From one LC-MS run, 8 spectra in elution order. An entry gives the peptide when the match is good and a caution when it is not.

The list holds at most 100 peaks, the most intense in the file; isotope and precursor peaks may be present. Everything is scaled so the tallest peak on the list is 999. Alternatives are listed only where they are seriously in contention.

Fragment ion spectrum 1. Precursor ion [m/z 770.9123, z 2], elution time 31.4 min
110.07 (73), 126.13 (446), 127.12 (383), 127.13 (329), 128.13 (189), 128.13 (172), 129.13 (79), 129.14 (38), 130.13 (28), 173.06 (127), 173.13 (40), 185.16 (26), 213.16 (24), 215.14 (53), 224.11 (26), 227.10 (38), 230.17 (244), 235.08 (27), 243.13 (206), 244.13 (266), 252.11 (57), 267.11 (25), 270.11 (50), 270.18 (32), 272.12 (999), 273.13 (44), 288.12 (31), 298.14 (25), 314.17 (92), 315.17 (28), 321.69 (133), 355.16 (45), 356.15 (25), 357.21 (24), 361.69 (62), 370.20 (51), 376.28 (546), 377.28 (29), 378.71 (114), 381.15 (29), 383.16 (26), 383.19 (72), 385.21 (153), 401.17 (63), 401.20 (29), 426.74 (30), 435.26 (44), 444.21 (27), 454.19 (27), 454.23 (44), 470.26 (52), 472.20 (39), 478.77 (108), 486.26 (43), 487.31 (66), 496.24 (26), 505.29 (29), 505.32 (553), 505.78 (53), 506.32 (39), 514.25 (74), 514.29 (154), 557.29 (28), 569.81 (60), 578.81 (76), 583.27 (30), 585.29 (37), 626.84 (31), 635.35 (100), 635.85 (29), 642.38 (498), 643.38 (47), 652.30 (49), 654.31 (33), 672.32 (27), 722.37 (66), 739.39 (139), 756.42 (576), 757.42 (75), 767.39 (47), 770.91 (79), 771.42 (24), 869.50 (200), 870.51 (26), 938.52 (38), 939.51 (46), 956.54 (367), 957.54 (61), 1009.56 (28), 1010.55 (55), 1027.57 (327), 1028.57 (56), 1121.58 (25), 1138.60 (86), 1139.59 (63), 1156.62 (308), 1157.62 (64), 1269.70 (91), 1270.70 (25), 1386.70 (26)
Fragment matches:
110.07	imm. H
126.13	reporter ion
127.12	reporter ion
127.13	reporter ion
128.13	reporter ion
128.13	reporter ion
129.13	reporter ion
129.14	reporter ion
130.13	reporter ion
173.06	b(2)
185.16	internal VI-CO
213.16	internal VI
215.14	internal IE-CO
224.11	internal NH-CO
230.17	cleaved tag
243.13	internal IE
244.13	a(3)
252.11	internal NH
267.11	internal HE
270.11	internal EAS-H2O
270.18	internal GVI
272.12	b(3)
273.13	b(3) isotope
288.12	internal EAS
314.17	internal IEA
315.17	internal SIN
357.21	a(4)
376.28	y(1)
377.28	y(1) isotope
381.15	internal NHE
385.21	b(4)
401.20	internal IEAS
470.26	y(6)-NH3^2+
478.77	y(6)^2+
486.26	a(5)
487.31	y(2)-H2O
496.24	b(5)-H2O
505.29	y(7)-H2O^2+
505.32	y(2)
505.78	y(7)-NH3^2+
506.32	y(2) isotope
514.25	b(5)
514.29	y(7)^2+
557.29	a(6)
569.81	y(8)-H2O^2+
578.81	y(8)^2+
585.29	b(6)
626.84	y(9)-NH3^2+
635.35	y(9)^2+
635.85	y(9)^2+ isotope
642.38	y(3)
643.38	y(3) isotope
654.31	b(7)-H2O
672.32	b(7)
739.39	y(4)-NH3
756.42	y(4)
757.42	y(4) isotope
767.39	b(8)-H2O
770.91	prec^2+
771.42	prec^2+ isotope
869.50	y(5)
870.51	y(5) isotope
938.52	y(6)-H2O
939.51	y(6)-NH3
956.54	y(6)
957.54	y(6) isotope
1009.56	y(7)-H2O
1010.55	y(7)-NH3
1027.57	y(7)
1028.57	y(7) isotope
1138.60	y(8)-H2O
1139.59	y(8)-NH3
1156.62	y(8)
1157.62	y(8) isotope
1269.70	y(9)
1270.70	y(9) isotope
Call: DGVIEASINHEK[+229.1629], 0.99
Precursor neutral mass: 1539.810 Da

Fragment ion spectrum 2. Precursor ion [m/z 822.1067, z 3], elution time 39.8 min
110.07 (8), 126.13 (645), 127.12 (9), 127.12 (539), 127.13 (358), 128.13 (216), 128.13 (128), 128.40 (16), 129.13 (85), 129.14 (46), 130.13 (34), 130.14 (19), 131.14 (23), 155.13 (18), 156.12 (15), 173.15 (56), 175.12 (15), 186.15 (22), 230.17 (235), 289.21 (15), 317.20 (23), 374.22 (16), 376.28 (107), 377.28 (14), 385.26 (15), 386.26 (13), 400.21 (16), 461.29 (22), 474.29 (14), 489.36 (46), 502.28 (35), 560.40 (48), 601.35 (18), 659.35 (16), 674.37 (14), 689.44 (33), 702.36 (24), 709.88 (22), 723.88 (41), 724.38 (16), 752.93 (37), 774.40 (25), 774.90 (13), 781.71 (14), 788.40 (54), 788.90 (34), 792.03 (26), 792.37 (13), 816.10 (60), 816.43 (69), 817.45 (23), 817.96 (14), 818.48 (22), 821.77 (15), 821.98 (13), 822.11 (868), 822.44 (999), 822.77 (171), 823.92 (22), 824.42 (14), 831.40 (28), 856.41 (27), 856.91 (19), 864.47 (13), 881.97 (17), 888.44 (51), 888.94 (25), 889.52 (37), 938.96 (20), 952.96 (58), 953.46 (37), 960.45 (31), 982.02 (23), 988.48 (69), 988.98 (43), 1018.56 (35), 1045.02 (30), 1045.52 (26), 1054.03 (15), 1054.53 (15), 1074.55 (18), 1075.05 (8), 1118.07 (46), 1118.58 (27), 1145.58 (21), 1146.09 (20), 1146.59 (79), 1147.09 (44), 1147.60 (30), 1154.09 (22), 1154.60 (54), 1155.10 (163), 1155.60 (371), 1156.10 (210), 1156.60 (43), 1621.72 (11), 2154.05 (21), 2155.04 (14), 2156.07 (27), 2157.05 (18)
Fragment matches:
126.13	reporter ion
127.12	reporter ion
127.12	reporter ion
127.13	reporter ion
128.13	reporter ion
128.13	reporter ion
129.13	reporter ion
129.14	reporter ion
130.13	reporter ion
130.14	reporter ion
131.14	reporter ion
230.17	cleaved tag
289.21	a(1)
317.20	b(1)
374.22	b(2)
376.28	y(1)
377.28	y(1) isotope
474.29	a(3)
489.36	y(2)
502.28	b(3)
560.40	y(3)
659.35	b(8)^2+
674.37	a(5)
689.44	y(4)
702.36	b(5)
723.88	b(9)^2+
724.38	b(9)^2+ isotope
752.93	y(9)^2+
788.40	b(10)^2+
788.90	b(10)^2+ isotope
816.10	prec-H2O^3+
816.43	prec-H2O^3+ isotope
817.45	y(10)^2+
817.96	y(10)^2+ isotope
818.48	y(5)
822.11	prec^3+
822.44	prec^3+ isotope
822.77	prec^3+ 2nd isotope
823.92	b(11)^2+
824.42	b(11)^2+ isotope
831.40	b(6)
881.97	y(11)^2+
888.44	b(12)^2+
888.94	b(12)^2+ isotope
889.52	y(6)
952.96	b(13)^2+
953.46	b(13)^2+ isotope
960.45	b(7)
982.02	y(13)^2+
988.48	b(14)^2+
988.98	b(14)^2+ isotope
1018.56	y(7)
1045.02	b(15)^2+
1045.52	b(15)^2+ isotope
1074.55	y(15)^2+
1075.05	y(15)^2+ isotope
Call: [+229.1629]-SGQAEEEK[+229.1629]EEAEEALK[+229.1629], 0.99
Precursor neutral mass: 2463.298 Da

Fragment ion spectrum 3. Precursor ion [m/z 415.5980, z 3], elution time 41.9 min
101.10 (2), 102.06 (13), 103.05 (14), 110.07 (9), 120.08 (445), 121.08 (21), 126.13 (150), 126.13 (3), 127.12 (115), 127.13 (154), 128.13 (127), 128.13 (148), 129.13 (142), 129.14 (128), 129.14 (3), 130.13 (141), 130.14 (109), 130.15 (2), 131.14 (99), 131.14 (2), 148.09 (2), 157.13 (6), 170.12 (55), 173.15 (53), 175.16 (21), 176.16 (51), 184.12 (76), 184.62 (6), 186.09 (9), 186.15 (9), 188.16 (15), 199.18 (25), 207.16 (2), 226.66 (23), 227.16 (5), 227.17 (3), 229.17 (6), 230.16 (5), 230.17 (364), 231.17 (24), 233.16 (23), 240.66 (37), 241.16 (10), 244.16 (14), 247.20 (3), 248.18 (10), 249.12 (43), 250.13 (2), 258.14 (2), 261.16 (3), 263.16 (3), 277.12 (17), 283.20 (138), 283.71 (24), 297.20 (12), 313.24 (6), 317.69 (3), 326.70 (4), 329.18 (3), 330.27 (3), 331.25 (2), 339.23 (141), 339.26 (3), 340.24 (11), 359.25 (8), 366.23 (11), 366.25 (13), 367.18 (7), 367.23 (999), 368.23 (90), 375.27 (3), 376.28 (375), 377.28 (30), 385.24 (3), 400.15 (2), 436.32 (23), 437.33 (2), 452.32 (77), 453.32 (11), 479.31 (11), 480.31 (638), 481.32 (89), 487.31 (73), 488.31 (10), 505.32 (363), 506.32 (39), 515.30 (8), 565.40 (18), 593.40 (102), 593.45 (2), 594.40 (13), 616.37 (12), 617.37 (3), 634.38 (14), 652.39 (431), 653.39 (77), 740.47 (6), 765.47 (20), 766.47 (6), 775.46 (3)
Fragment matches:
110.07	imm. H
126.13	reporter ion
126.13	reporter ion
127.12	reporter ion
127.13	reporter ion
128.13	reporter ion
128.13	reporter ion
129.13	reporter ion
129.14	reporter ion
129.14	reporter ion
130.13	reporter ion
130.14	reporter ion
130.15	reporter ion
131.14	reporter ion
131.14	reporter ion
184.12	b(1)^2+
184.62	b(1)^2+ isotope
199.18	internal LL-CO
227.17	internal LL
230.16	y(2)-H2O^2+
230.17	cleaved tag
231.17	cleaved tag isotope
240.66	b(2)^2+
241.16	b(2)^2+ isotope
297.20	b(3)^2+
339.23	a(1)
340.24	a(1) isotope
359.25	y(1)-NH3
367.23	b(1)
368.23	b(1) isotope
376.28	y(1)
377.28	y(1) isotope
452.32	a(2)
453.32	a(2) isotope
480.31	b(2)
481.32	b(2) isotope
565.40	a(3)
593.40	b(3)
594.40	b(3) isotope
Call: [+229.1629]-HLLSSTK[+229.1629] at M+1, 0.70; or something else, 0.30
Precursor neutral mass: 1243.772 Da (M+1 peak)

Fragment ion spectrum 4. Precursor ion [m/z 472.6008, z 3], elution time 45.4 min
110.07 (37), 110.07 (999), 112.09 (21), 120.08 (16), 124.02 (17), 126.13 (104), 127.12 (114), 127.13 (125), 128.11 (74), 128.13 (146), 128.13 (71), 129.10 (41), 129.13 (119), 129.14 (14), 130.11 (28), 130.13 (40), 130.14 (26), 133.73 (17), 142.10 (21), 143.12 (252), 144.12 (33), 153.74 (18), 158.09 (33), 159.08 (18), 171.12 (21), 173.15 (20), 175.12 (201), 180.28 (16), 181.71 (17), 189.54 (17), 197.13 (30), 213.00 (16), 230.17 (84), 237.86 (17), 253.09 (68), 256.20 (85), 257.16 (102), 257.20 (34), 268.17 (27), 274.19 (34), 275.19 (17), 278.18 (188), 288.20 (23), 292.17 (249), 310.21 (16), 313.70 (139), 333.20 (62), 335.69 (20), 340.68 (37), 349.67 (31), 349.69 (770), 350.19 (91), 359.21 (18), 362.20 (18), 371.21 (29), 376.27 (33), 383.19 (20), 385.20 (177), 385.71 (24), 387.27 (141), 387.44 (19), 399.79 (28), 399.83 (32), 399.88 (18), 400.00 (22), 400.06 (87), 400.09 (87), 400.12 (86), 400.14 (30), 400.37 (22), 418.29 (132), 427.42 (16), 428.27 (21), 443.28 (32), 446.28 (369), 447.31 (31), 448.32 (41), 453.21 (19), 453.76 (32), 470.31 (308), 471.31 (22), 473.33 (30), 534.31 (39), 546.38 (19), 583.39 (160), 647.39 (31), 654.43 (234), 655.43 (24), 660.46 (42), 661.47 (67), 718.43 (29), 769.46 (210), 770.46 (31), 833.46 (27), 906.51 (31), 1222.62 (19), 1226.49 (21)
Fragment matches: nothing assigned
Call: unknown
Precursor neutral mass: 1414.781 Da

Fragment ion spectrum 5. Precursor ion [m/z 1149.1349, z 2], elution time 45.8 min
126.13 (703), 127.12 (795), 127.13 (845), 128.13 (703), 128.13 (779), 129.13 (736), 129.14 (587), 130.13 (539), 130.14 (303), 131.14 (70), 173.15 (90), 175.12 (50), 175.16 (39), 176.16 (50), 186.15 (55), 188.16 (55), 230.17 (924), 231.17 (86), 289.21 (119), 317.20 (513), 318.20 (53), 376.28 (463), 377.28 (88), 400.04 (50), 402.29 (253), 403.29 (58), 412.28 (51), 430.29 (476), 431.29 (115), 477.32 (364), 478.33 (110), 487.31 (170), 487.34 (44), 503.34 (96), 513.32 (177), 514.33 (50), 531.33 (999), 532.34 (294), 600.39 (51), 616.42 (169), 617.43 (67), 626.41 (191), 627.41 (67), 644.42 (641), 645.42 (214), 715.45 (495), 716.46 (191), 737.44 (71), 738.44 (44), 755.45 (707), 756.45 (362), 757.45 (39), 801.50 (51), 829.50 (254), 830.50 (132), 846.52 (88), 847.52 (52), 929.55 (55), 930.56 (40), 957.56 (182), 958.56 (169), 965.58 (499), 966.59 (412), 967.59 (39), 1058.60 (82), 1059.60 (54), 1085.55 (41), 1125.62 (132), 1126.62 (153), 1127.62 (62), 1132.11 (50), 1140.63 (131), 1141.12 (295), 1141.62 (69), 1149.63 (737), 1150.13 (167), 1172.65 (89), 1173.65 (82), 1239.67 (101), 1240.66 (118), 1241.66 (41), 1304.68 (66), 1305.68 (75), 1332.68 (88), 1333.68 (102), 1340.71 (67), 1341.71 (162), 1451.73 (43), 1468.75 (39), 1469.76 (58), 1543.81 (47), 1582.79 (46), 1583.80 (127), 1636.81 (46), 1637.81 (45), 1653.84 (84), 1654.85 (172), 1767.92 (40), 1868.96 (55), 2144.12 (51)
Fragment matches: nothing assigned
Call: unidentified
Precursor neutral mass: 2296.255 Da

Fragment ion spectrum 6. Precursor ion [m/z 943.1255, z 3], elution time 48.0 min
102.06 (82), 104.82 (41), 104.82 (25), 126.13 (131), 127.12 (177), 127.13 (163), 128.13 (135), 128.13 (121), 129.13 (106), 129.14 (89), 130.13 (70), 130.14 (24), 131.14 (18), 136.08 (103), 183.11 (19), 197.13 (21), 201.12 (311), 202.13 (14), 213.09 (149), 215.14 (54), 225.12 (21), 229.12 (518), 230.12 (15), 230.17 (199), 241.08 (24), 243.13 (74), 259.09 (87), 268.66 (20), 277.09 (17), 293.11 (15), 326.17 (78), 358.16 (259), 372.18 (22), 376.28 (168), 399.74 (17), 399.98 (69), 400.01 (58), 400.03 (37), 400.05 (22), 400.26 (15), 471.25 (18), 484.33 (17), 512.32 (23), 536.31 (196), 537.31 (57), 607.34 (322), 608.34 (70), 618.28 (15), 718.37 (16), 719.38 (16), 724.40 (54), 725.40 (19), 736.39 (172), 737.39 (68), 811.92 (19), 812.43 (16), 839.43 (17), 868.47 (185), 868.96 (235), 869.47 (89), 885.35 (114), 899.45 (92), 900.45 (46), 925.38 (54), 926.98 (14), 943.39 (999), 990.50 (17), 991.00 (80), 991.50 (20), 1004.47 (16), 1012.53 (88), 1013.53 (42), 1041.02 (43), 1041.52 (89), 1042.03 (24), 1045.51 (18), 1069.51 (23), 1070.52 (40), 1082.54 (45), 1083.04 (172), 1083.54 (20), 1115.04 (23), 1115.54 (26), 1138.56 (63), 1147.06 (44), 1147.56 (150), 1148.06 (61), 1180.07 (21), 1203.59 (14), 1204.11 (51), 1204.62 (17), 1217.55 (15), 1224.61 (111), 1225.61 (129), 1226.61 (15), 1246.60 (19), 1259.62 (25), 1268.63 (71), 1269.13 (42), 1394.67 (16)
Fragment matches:
102.06	imm. E
126.13	reporter ion
127.12	reporter ion
127.13	reporter ion
128.13	reporter ion
128.13	reporter ion
129.13	reporter ion
129.14	reporter ion
130.13	reporter ion
130.14	reporter ion
131.14	reporter ion
136.08	imm. Y
201.12	a(2)
202.13	a(2) isotope
213.09	internal PD
215.14	internal EL-CO
225.12	internal EL-H2O
229.12	b(2)
230.12	b(2) isotope
230.17	cleaved tag
241.08	internal EE-H2O
243.13	internal EL
259.09	internal EE
268.66	y(2)^2+
277.09	internal EM[+15.9949]
293.11	internal YE
326.17	internal PDL
358.16	b(3)
372.18	internal EEL
376.28	y(1)
471.25	b(4)
512.32	internal IRLE
536.31	y(2)
537.31	y(2) isotope
607.34	y(3)
608.34	y(3) isotope
618.28	internal PDLYE
718.37	y(4)-H2O
736.39	y(4)
737.39	y(4) isotope
811.92	y(11)^2+
812.43	y(11)^2+ isotope
868.47	y(12)^2+
868.96	y(12)^2+ isotope
869.47	y(12)^2+ 2nd isotope
899.45	y(5)
900.45	y(5) isotope
990.50	y(14)^2+
1012.53	y(6)
1013.53	y(6) isotope
1041.02	y(15)^2+
1041.52	y(15)^2+ isotope
1042.03	y(15)^2+ 2nd isotope
1217.55	b(20)-H2O^2+
1224.61	y(8)
1225.61	y(8) isotope
1226.61	y(8) 2nd isotope
Call: VEELEM[+15.9949]TEDIRLEPDLYEAC[+57.0215]K[+229.1629], 0.99
Precursor neutral mass: 2826.355 Da

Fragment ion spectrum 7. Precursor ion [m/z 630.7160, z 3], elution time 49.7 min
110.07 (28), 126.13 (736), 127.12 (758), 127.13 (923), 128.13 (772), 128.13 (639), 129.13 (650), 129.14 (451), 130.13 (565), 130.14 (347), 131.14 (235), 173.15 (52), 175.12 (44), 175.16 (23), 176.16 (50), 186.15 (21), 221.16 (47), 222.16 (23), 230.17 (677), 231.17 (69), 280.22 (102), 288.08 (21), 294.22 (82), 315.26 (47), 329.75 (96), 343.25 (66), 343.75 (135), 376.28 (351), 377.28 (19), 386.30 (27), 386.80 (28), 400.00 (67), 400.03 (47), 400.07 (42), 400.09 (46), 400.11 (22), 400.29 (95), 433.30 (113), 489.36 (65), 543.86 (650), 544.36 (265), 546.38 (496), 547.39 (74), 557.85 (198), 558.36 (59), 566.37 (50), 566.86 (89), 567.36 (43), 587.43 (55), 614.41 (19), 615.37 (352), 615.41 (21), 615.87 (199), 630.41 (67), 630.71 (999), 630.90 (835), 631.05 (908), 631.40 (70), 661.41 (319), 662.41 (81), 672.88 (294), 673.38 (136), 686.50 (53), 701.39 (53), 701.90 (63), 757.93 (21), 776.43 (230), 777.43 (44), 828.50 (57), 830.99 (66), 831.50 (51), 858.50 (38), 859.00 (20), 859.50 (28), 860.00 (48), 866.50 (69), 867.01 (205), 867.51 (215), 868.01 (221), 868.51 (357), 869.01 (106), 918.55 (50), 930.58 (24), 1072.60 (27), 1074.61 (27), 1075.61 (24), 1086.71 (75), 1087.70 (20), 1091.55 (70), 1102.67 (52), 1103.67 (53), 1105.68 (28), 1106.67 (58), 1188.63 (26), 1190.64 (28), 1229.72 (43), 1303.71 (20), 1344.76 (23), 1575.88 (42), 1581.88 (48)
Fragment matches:
126.13	reporter ion
127.12	reporter ion
127.13	reporter ion
128.13	reporter ion
128.13	reporter ion
129.13	reporter ion
129.14	reporter ion
130.13	reporter ion
130.14	reporter ion
131.14	reporter ion
230.17	cleaved tag
231.17	cleaved tag isotope
288.08	internal DDG
294.22	b(1)^2+
343.75	b(2)^2+
376.28	y(1)
377.28	y(1) isotope
400.29	b(3)^2+
489.36	y(2)
546.38	y(3)
547.39	y(3) isotope
557.85	b(6)^2+
558.36	b(6)^2+ isotope
587.43	b(1)
615.37	b(7)^2+
615.87	b(7)^2+ isotope
630.71	prec^3+
631.05	prec^3+ isotope
661.41	y(4)
662.41	y(4) isotope
672.88	b(8)^2+
673.38	b(8)^2+ isotope
686.50	b(2)
701.39	b(9)^2+
701.90	b(9)^2+ isotope
757.93	b(10)^2+
776.43	y(5)
777.43	y(5) isotope
1091.55	y(8)
1229.72	b(7)
1303.71	y(10)
1344.76	b(8)
Call: [+229.1629]-K[+229.1629]VIN[-17.0265]AFDDGLK[+229.1629], 0.70; or something else, 0.30
Precursor neutral mass: 1889.126 Da

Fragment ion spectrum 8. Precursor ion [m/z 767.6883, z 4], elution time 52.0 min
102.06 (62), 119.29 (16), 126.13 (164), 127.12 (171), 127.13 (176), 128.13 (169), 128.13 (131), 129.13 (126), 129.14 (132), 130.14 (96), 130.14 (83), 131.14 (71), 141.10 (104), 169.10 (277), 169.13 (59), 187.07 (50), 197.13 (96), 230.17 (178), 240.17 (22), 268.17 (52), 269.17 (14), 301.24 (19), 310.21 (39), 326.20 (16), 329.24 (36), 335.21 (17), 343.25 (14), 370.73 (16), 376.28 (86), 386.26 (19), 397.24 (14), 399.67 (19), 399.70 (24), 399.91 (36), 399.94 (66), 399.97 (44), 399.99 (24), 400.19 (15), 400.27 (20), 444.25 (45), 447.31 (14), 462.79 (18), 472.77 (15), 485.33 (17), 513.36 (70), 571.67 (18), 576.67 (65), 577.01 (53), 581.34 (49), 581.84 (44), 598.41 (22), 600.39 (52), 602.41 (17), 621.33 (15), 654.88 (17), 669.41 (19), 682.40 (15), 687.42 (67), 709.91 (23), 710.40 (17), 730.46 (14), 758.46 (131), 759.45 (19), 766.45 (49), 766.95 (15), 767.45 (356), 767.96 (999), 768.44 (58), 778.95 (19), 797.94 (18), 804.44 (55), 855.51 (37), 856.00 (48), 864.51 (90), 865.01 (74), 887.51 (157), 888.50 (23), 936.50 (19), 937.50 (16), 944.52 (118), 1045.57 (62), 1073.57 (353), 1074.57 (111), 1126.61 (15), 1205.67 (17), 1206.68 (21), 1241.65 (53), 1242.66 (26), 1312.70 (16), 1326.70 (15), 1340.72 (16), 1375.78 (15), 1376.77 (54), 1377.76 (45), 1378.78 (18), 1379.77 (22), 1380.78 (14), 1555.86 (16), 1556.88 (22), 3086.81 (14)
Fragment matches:
102.06	imm. E
126.13	reporter ion
127.12	reporter ion
127.13	reporter ion
128.13	reporter ion
128.13	reporter ion
129.13	reporter ion
129.14	reporter ion
130.14	reporter ion
130.14	reporter ion
131.14	reporter ion
230.17	cleaved tag
268.17	internal PAV
269.17	internal PAV isotope
310.21	internal PVL
376.28	y(1)
397.24	internal PVLS
462.79	y(6)^2+
513.36	b(3)
576.67	y(13)^3+
577.01	y(13)^3+ isotope
600.39	b(4)
602.41	y(3)
669.41	b(5)-H2O
687.42	b(5)
709.91	y(10)^2+
710.40	y(10)^2+ isotope
730.46	y(4)
758.46	b(6)
855.51	y(13)-H2O^2+
856.00	y(13)-NH3^2+
864.51	y(13)^2+
865.01	y(13)^2+ isotope
887.51	b(7)
888.50	b(7) isotope
944.52	b(8)
1045.57	a(9)
1073.57	b(9)
1074.57	b(9) isotope
1241.65	b(11)
1340.72	b(12)
Call: [+229.1629]-GLLSSAEGEPAVPVLSNHRPPQP[+15.9949]LK[+229.1629], 0.75; or something else, 0.25
Precursor neutral mass: 3066.724 Da

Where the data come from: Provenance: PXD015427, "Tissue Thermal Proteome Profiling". Sample from Rattus norvegicus. Thermal proteome profiling is applied to tissues from animals dosed with the histone deacetylase inhibitor panobinostat, and to whole blood, to map proteome-wide thermal stability and organ-specific target and off-target engagement. Samples heated across a temperature range are multiplexed with TMT10 labels, so each run holds several temperature points. Cleavage enzyme: trypsin. Mass spectrometer: Q Exactive. Fragmentation method: HCD.